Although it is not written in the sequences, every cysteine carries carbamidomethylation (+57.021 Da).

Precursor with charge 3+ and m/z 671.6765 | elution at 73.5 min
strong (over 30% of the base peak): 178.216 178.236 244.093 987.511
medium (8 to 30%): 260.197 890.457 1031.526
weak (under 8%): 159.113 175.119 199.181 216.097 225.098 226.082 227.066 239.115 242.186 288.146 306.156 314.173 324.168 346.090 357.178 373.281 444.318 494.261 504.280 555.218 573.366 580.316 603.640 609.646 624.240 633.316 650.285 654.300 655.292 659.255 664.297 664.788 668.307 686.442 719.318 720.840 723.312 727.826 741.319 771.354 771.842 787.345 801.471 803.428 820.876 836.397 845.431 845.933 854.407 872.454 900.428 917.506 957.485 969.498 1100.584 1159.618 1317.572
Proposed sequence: VSHTDNSLKDDDLEAILK
Match probability: 0.99
Molecular formula: C85H141N23O33; Theoretical neutral mass: 2012.0062 Da; Mass error: +0.7 ppm; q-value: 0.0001
Peak annotations: a2 at 159.113; y2-H2O at 242.186; y2 at 260.197; b3-H2O at 306.156; b3 at 324.168; y3 at 373.281; y4 at 444.318; y5 at 573.366; y10²⁺ at 580.316; y16³⁺ at 609.646; b12-H2O²⁺ at 655.292; b12²⁺ at 664.297; y6 at 686.442; b13²⁺ at 720.840; b7-H2O at 723.312; b7 at 741.319; y7 at 801.471; b15²⁺ at 820.876; b8-H2O at 836.397; y15²⁺ at 845.431; y15²⁺+i at 845.933; b8 at 854.407; y17²⁺ at 957.485; y9 at 1031.526; y10 at 1159.618
Probably co-isolated: DQIPSGIESLER/2 at m/z 672.34, with y1 at 175.119; b2 at 244.093; b3 at 357.178; y4 at 504.280; y7 at 803.428; y8 at 890.457; y9 at 987.511

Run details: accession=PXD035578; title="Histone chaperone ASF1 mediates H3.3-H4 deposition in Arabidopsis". The biological source of the sample is Arabidopsis thaliana. Sample details: strain: Col-0; method: IP-MS, 140 min gradient, Orbitrap. Digested with trypsin. Fragmentation mode: HCD.